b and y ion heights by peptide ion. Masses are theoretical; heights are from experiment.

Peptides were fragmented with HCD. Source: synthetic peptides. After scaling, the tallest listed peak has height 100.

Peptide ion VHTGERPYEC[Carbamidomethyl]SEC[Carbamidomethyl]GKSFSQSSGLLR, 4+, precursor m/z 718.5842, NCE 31
175.1190	5	y1
237.1346	72	b2
338.1823	11	b3
458.3085	4	y4
535.2567	2	b9^2
545.3406	9	y5
632.3726	19	y6
633.8437	1	y12^2
723.3093	3	b12^2
760.4312	12	y7
783.3635	2	y20^3
803.3246	4	b13^2
826.3776	2	y21^3
831.8354	6	b14^2
845.3848	23	y22^3
847.4632	21	y8
879.0674	100	y23^3
901.9116	3	y16^2
924.7537	4	y24^3
994.5316	11	y9
1081.5636	18	y10
1096.4910	3	y19^2

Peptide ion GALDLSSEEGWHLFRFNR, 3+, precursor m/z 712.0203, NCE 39
129.0659	28	b2
175.1190	100	y1
242.1499	32	b3
357.1768	24	b4
436.2303	11	y3
495.2750	14	y7^2
557.2930	7	b6
588.3147	9	y8^2
616.8254	48	y9^2
681.3467	28	y10^2
745.8680	14	y11^2
789.3840	41	y12^2
832.9000	75	y13^2
889.4421	57	y14^2
946.9556	37	y15^2
1892.9038	6	y15

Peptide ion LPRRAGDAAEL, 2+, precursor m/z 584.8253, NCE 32
132.1019	3	y1
211.1441	1	b2
383.7196	70	b7^2
419.2381	4	b8^2
454.7567	6	b9^2
479.7569	3	y9^2
519.2780	26	b10^2
528.2833	100	y10^2
802.4053	2	y8

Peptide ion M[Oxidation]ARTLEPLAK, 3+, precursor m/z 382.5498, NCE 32
147.1128	78	y1
214.6470	39	y4^2
218.1499	100	y2
219.0798	2	b2
238.6179	4	b4^2
331.2340	36	y3
359.6812	2	b6^2
375.1809	7	b3
408.2076	10	b7^2
428.2867	87	y4
476.2286	22	b4
499.8033	12	y9^2
557.3293	5	y5
589.3126	38	b5
718.3552	17	b6
815.4080	3	b7

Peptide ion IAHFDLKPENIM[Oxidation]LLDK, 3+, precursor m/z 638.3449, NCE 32
147.1128	48	y1
185.1284	12	b2
262.1397	65	y2
322.1874	100	b3
375.2238	19	y3
461.7609	4	b8^2
469.2558	10	b4
488.3079	16	y4
526.2822	6	b9^2
544.7864	77	y9^2
583.3036	14	b10^2
584.2827	69	b5
608.8339	13	y10^2
635.3433	20	y5
639.8457	10	b11^2
665.3760	17	y11^2
697.3668	35	b6
713.3634	17	b12^2
722.8895	17	y12^2
748.4274	10	y6
769.9054	10	b13^2
796.4236	47	y13^2
825.4617	14	b7
826.4474	7	b14^2
862.4703	23	y7
864.9531	14	y14^2
900.4717	6	y15^2
991.5129	14	y8
1088.5657	82	y9
1165.6000	2	b10
1216.6606	3	y10
1329.7446	2	y11
1444.7716	2	y12

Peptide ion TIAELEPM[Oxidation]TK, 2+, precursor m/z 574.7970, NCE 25
147.1128	1	y1
215.1390	71	b2
248.1605	1	y2
286.1761	18	b3
367.6913	1	y6^2
395.1959	1	y3
415.2187	13	b4
432.2126	1	y7^2
467.7311	9	y8^2
492.2487	33	y4
524.2732	3	y9^2
528.3028	4	b5
621.2913	17	y5
657.3454	3	b6
734.3753	25	y6
754.3981	1	b7
863.4179	18	y7
901.4335	1	b8
934.4550	100	y8
1002.4812	1	b9
1047.5391	1	y9

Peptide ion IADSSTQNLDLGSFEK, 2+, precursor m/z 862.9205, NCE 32
147.1128	46	y1
185.1284	72	b2
300.1554	55	b3
387.1874	24	b4
423.2238	29	y3
510.2558	24	y4
567.2773	98	y5
680.3614	95	y6
795.3883	96	y7
908.4724	47	y8
1022.5153	100	y9
1150.5739	40	y10
1251.6216	53	y11
1425.6857	28	y13
1449.6857	33	b14
1540.7125	34	y14

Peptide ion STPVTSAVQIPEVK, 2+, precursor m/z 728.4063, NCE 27
147.1128	4	y1
189.0870	5	b2
246.1812	6	y2
286.1397	2	b3
375.2238	1	y3
385.2082	7	b4
472.2766	43	y4
486.2558	2	b5
536.3058	1	y10^2
573.2878	1	b6
585.3607	8	y5
585.8401	1	y11^2
634.3665	100	y12^2
644.3250	1	b7
684.8903	1	y13^2
713.4192	12	y6
743.3934	1	b8
812.4876	18	y7
871.4520	2	b9
883.5247	12	y8
970.5568	22	y9
984.5360	3	b10
1071.6045	49	y10
1170.6729	6	y11
1267.7256	11	y12

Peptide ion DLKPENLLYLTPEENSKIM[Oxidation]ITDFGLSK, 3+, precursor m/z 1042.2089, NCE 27
147.1128	13	y1
229.1183	11	b2
234.1448	33	y2
347.2289	9	y3
357.2133	17	b3
404.2504	19	y4
551.3188	61	y5
583.3086	9	b5
666.3457	12	y6
678.3656	14	y12^2
735.3871	7	y13^2
767.3934	17	y7
799.9084	11	y14^2
810.4356	21	b7
864.4296	6	y15^2
880.4775	9	y8
912.9561	73	y16^2
923.5197	21	b8
963.4799	41	y17^2
1020.0219	28	y18^2
1027.5128	25	y9
1049.5570	8	b18^2
1086.5830	24	b9
1101.5536	33	y19^2
1140.5969	26	y10
1158.0956	13	y20^2
1199.6670	19	b10
1214.6376	5	y21^2
1271.6591	11	y22^2
1287.6541	7	b22^2
1300.7147	18	b11
1336.1804	6	y23^2
1384.7068	100	y24^2
1598.8094	6	y14
1769.8956	5	b15
1824.9048	21	y16
1925.9525	9	y17

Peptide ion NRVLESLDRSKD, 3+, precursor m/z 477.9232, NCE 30
134.0448	47	y1
242.1555	6	b4^2
253.1401	23	y4^2
262.1397	9	y2
271.1513	23	b2
306.6768	15	b5^2
350.1928	12	b6^2
367.1956	13	y6^2
370.2197	81	b3
410.7116	54	y7^2
475.2329	8	y8^2
483.3038	100	b4
505.2729	17	y4
542.2989	18	b9^2
585.8149	14	b10^2
612.3464	96	b5
620.2998	93	y5
649.8624	82	b11^2
659.3597	21	y11^2
699.3784	69	b6
733.3839	32	y6
820.4159	52	y7
927.4894	14	b8
949.4585	14	y8